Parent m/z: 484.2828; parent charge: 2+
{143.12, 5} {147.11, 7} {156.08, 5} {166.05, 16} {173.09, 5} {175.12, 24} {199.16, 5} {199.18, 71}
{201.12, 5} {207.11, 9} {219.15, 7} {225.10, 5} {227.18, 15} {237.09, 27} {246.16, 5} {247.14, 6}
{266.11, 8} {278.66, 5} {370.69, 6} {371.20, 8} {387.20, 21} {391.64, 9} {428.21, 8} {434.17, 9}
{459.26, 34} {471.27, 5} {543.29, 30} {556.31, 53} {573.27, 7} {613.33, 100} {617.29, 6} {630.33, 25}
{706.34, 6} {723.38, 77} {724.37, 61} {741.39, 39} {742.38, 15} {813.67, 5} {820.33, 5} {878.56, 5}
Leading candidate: LIQGPPGTGK [secure]
PTMs: none; Molecular formula: C43H74N12O13; Precursor mass error: +1.3 ppm; Observed mass: 966.551 Da; Stretches of unproven order: P6-G9
Fragment ions:
{143.12, 5}[none] {147.11, 7}[y1] {156.08, 5}[none] {166.05, 16}[none] {173.09, 5}[none] {175.12, 24}[none] {199.16, 5}[none] {199.18, 71}[a2]
{201.12, 5}[none] {207.11, 9}[none] {219.15, 7}[none] {225.10, 5}[none] {227.18, 15}[b2] {237.09, 27}[none] {246.16, 5}[none] {247.14, 6}[none]
{266.11, 8}[none] {278.66, 5}[y6^2] {370.69, 6}[none] {371.20, 8}[y8^2] {387.20, 21}[none] {391.64, 9}[none] {428.21, 8}[none] {434.17, 9}[none]
{459.26, 34}[y5] {471.27, 5}[none] {543.29, 30}[none] {556.31, 53}[y6] {573.27, 7}[none] {613.33, 100}[y7] {617.29, 6}[none] {630.33, 25}[none]
{706.34, 6}[none] {723.38, 77}[y8-18] {724.37, 61}[y8-17] {741.39, 39}[y8] {742.38, 15}[none] {813.67, 5}[none] {820.33, 5}[none] {878.56, 5}[none]

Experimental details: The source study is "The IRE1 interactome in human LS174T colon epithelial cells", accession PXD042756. The sample was obtained from Homo sapiens. Sample details: strain: LS174T; material: colon epithelial cell line. The digesting enzyme was trypsin. The measurements were made on Q Exactive. Processing: isotope clusters collapsed and converted to charge 1; other peaks left as measured.